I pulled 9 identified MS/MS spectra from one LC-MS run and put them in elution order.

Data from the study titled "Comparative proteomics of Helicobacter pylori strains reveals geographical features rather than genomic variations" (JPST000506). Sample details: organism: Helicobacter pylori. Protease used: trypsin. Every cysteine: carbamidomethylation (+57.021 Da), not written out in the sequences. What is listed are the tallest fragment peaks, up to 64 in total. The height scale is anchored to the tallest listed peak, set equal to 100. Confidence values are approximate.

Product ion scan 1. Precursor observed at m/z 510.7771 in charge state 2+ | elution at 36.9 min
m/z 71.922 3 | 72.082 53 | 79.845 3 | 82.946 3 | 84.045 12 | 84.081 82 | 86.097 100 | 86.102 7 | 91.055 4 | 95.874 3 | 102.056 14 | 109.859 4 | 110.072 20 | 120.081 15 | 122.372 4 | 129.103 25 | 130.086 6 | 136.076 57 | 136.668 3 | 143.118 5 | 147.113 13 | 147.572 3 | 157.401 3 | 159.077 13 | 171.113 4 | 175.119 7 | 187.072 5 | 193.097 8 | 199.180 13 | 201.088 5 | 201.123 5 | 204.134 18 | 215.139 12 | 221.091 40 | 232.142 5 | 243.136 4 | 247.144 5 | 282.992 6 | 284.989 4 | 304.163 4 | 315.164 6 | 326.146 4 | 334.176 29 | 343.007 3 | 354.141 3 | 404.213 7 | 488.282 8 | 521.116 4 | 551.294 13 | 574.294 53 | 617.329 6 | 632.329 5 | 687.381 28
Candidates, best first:
- YGLIGANGAGK - 99%
Error: -0.3 ppm
Residues whose order the peaks leave open: Y1-G2, G5-A9
Labelled peaks:
imm K-NH3 84.081
imm L/I 86.097
y1-H2O+ 129.103
y1-NH3+ 130.086
imm Y 136.076
GL-CO internal 143.118
y1+ 147.113
GL internal 171.113
a2+ 193.097
y2+ 204.134
b2+ 221.091
y4-NH3+ 315.164
b3+ 334.176
y7+ 574.294
y8+ 687.381

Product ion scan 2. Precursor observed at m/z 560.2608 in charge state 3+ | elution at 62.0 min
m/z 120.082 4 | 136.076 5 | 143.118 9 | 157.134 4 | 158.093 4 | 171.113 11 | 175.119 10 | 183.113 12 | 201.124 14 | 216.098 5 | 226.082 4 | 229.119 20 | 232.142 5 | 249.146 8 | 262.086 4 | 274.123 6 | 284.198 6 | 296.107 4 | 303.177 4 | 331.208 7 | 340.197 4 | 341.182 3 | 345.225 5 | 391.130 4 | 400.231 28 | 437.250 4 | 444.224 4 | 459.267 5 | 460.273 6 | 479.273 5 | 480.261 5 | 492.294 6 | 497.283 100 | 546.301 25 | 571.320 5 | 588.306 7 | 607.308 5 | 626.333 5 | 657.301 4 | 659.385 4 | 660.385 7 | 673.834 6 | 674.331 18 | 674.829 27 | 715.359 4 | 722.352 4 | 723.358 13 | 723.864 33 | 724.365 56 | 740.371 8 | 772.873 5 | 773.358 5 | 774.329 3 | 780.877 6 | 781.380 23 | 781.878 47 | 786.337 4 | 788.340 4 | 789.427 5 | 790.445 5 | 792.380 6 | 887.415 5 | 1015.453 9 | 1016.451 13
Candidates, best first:
- VALCYGQM[Oxidation]NEPPGAR - 99%
Error: +0.2 ppm
Residues whose order the peaks leave open: V1-A2, Y5-Q7, G13-A14
Labelled peaks:
imm Y 136.076
a2+ 143.118
y1-NH3+ 158.093
b2+ 171.113
y1+ 175.119
y5++ 249.146
b3+ 284.198
y3+ 303.177
M[Oxidation]NE internal 391.130
y4+ 400.231
b4+ 444.224
y5-NH3+ 480.261
y5+ 497.283
y6+ 626.333
y7+ 740.371
b7+ 792.380

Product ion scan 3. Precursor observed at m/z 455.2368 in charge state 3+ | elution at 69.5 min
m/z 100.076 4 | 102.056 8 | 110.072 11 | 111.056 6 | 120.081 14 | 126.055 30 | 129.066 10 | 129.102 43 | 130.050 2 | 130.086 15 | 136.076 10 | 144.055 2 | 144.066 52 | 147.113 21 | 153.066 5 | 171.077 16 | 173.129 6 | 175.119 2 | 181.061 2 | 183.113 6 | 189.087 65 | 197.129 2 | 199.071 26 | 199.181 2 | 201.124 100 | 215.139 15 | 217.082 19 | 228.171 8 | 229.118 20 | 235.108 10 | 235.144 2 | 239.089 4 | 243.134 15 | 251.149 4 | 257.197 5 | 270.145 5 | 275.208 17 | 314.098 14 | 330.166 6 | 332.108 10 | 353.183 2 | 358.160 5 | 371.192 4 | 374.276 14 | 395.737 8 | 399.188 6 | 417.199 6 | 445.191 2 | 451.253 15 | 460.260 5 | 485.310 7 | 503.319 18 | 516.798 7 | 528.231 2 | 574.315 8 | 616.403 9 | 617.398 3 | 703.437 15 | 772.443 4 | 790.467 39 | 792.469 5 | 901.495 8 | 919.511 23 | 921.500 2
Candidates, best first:
- DTDLESSLEVKK - 99%
Error: +0.5 ppm
Residues whose order the peaks leave open: D1-T2
Labelled peaks:
imm E 102.056
y1-H2O+ 129.102
y1-NH3+ 130.086
y1+ 147.113
SL-CO internal 173.129
SL-H2O internal 183.113
a2+ 189.087
b2-H2O+ 199.071
SL internal 201.124
LE-CO internal 215.139
b2+ 217.082
VK internal 228.171
DL internal 229.118
LE internal 243.134
y2-H2O+ 257.197
y2+ 275.208
b3-H2O+ 314.098
TDL internal 330.166
b3+ 332.108
DLE internal 358.160
y3+ 374.276
y7++ 395.737
a4+ 417.199
b4+ 445.191
y8-H2O++ 451.253
y8++ 460.260
y4-H2O+ 485.310
y4+ 503.319
y9++ 516.798
y10++ 574.315
y5+ 616.403
y6+ 703.437
y7+ 790.467
y8-H2O+ 901.495
y8+ 919.511

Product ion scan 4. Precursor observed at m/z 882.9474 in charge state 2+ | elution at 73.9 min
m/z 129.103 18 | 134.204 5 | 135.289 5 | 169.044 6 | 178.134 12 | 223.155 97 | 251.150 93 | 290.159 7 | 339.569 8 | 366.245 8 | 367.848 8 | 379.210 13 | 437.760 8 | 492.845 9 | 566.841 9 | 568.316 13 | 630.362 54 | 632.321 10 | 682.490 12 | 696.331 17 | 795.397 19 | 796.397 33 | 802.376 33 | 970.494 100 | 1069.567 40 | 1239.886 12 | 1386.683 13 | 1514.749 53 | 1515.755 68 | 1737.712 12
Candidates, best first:
- HIGATTDVPAGDIGVGER - 90%
Error: +0.0 ppm
Residues whose order the peaks leave open: H1-I2, G3-A4, T5-D7, P9-D12, I13-R18
Labelled peaks:
a2+ 223.155
b2+ 251.150
b3-H2O+ 290.159
b4+ 379.210
y6+ 630.362
b7+ 696.331
b8+ 795.397
y10+ 970.494
y11+ 1069.567
y14+ 1386.683
y16+ 1514.749
y16+ isotope 1515.755

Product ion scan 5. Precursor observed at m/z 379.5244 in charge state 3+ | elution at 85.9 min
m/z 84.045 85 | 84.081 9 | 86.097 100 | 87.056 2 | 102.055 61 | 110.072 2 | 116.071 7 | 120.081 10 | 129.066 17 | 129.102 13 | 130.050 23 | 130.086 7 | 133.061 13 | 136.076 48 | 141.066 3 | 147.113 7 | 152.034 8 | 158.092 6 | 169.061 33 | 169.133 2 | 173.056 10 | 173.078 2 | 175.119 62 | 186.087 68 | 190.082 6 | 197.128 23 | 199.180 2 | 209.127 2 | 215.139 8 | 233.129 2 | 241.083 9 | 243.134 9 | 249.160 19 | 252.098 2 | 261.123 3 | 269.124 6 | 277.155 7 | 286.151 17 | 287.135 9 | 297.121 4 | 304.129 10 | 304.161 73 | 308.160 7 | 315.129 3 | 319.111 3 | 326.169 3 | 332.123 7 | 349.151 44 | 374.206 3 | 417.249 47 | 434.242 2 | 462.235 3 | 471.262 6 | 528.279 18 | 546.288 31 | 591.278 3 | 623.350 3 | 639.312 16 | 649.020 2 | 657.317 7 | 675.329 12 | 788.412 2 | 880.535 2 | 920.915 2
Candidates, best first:
- GQYLEEIER - 99%
Error: +0.4 ppm
Residues whose order the peaks leave open: G1-Q2
Labelled peaks:
imm E-H2O 84.045
imm L/I 86.097
imm E 102.055
imm Y 136.076
a2+ 158.092
b2-NH3+ 169.061
y1+ 175.119
b2+ 186.087
y3++ 209.127
LE-CO internal 215.139
LE internal 243.134
YL-CO internal 249.160
YL internal 277.155
y2-H2O+ 286.151
y2-NH3+ 287.135
y2+ 304.161
b3-NH3+ 332.123
b3+ 349.151
y3+ 417.249
a4+ 434.242
b4+ 462.235
y4-H2O+ 528.279
y4+ 546.288
b5+ 591.278
y5-H2O+ 657.317
y5+ 675.329
y6+ 788.412

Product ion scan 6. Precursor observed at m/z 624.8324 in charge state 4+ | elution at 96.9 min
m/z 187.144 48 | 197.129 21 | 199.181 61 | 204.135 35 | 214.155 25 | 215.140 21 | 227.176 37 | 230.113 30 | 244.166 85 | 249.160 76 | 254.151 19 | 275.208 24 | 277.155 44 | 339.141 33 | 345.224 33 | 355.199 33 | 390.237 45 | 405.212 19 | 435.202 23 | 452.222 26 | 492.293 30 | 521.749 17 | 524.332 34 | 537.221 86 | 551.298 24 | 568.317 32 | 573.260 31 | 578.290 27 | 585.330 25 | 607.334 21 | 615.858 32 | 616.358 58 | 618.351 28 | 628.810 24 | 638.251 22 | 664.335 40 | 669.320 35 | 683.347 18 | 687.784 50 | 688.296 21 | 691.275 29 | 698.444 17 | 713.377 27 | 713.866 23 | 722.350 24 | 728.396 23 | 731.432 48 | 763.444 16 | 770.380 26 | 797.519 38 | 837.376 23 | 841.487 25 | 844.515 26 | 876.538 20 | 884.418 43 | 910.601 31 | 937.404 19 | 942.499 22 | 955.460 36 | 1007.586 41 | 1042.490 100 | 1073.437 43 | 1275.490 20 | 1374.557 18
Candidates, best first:
- KVGGKEEITQVATISANSDHNIGK - 99%
Error: +1.0 ppm
Residues whose order the peaks leave open: K1-E7, T9-Q10, H20-I22, G23-K24
Labelled peaks:
y2+ 204.135
y10++ 521.749
y5-NH3+ 551.298
y5+ 568.317
y11++ 578.290
b11++ 585.330
y12++ 628.810
y13++ 664.335
y6+ 683.347
y14++ 713.866
b7+ 728.396
y7+ 770.380
b8+ 841.487
y8+ 884.418
y9+ 955.460
y10+ 1042.490

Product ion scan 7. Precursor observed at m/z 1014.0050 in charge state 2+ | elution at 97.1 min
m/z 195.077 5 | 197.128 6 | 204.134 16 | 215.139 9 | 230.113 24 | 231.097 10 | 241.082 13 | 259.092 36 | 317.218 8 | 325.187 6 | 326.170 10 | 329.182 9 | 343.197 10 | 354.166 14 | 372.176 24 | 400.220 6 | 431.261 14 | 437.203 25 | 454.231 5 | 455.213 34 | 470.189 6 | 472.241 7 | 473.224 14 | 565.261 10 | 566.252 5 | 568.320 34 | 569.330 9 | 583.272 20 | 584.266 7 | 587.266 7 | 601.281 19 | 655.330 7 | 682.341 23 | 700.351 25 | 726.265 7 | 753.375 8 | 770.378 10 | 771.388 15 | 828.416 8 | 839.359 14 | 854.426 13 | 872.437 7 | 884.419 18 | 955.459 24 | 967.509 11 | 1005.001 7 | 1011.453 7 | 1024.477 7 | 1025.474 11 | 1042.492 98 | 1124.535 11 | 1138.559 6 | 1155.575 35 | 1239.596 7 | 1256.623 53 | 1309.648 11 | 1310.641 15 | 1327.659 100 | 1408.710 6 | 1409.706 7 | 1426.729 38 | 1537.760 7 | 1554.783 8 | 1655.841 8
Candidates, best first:
- EEITQVATISANSDHNIGK - 99%
Error: -0.6 ppm
Residues whose order the peaks leave open: S13-D14, G18-K19
Labelled peaks:
IT-H2O internal 197.128
y2+ 204.134
IT internal 215.139
TQ internal 230.113
a2+ 231.097
b2-H2O+ 241.082
b2+ 259.092
y3+ 317.218
ITQ-H2O internal 325.187
TQV internal 329.182
ITQ internal 343.197
b3-H2O+ 354.166
b3+ 372.176
TQVA internal 400.220
y4+ 431.261
b4-H2O+ 455.213
EITQ internal 472.241
b4+ 473.224
y5+ 568.320
b5-H2O+ 583.272
b5+ 601.281
y13-H2O++ 655.330
b6-H2O+ 682.341
b6+ 700.351
b7-H2O+ 753.375
y7+ 770.378
b7+ 771.388
y16++ 828.416
b8-H2O+ 854.426
b8+ 872.437
y8+ 884.419
y9+ 955.459
b9-H2O+ 967.509
parent-H2O++ 1005.001
y10-H2O+ 1024.477
y10+ 1042.492
y11+ 1155.575
y12-NH3+ 1239.596
y12+ 1256.623
y13-H2O+ 1309.648
y13-NH3+ 1310.641
y13+ 1327.659
y14-H2O+ 1408.710
y14-NH3+ 1409.706
y14+ 1426.729
y15-NH3+ 1537.760
y15+ 1554.783
y16+ 1655.841

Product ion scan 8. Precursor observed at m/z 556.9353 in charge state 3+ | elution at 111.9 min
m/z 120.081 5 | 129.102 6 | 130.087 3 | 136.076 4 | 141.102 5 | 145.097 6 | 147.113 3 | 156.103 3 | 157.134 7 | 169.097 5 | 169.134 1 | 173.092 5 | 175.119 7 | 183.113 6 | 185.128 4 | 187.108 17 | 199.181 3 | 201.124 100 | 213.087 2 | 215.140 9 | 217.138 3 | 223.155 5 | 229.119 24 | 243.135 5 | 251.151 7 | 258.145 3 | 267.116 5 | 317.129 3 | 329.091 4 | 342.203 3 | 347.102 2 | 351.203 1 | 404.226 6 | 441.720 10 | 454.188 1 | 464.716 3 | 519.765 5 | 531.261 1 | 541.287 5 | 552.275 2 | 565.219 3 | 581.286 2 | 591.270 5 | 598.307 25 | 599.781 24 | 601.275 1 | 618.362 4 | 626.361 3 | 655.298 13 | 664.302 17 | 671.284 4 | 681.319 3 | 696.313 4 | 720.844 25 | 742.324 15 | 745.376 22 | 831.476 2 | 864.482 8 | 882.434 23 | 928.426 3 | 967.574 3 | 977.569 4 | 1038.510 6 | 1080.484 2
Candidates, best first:
- DLLECGVHFGHQTR - 99%
Error: +0.1 ppm
Residues whose order the peaks leave open: D1-L2, G6-V7, Q12-T13
Labelled peaks:
imm F 120.081
y1+ 175.119
a2+ 201.124
LE-CO internal 215.140
b2+ 229.119
LE internal 243.135
CGV internal 317.129
ECG-H2O internal 329.091
b3+ 342.203
ECG internal 347.102
y3+ 404.226
y7++ 441.720
CGVH internal 454.188
y9++ 519.765
y4+ 541.287
y5-NH3+ 581.286
y10-NH3++ 591.270
y5+ 598.307
y10++ 599.781
y11-H2O++ 655.298
y11++ 664.302
y12++ 720.844
y6+ 745.376
y7+ 882.434

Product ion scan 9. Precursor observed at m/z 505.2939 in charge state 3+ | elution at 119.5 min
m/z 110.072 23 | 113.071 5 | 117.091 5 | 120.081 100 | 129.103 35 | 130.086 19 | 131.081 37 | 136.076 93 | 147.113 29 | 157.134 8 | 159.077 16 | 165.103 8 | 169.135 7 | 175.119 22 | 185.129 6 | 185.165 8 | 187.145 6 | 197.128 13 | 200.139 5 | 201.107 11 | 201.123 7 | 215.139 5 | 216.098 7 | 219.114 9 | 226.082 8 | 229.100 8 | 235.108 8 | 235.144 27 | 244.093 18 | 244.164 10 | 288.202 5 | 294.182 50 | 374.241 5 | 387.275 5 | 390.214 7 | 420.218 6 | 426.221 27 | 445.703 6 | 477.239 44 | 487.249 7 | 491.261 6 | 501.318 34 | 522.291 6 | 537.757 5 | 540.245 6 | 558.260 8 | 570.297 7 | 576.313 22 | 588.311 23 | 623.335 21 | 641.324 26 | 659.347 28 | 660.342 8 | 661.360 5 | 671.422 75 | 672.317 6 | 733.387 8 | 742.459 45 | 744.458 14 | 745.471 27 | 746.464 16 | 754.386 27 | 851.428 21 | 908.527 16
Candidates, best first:
- ATKEAGTIAGLNVLR - 99%
Error: -1.7 ppm
Residues whose order the peaks leave open: A1-T7, G10-L11
Labelled peaks:
y1+ 175.119
y2+ 288.202
y3+ 387.275
y4+ 501.318
b7-H2O+ 641.324
b7+ 659.347
y6+ 671.422
y7+ 742.459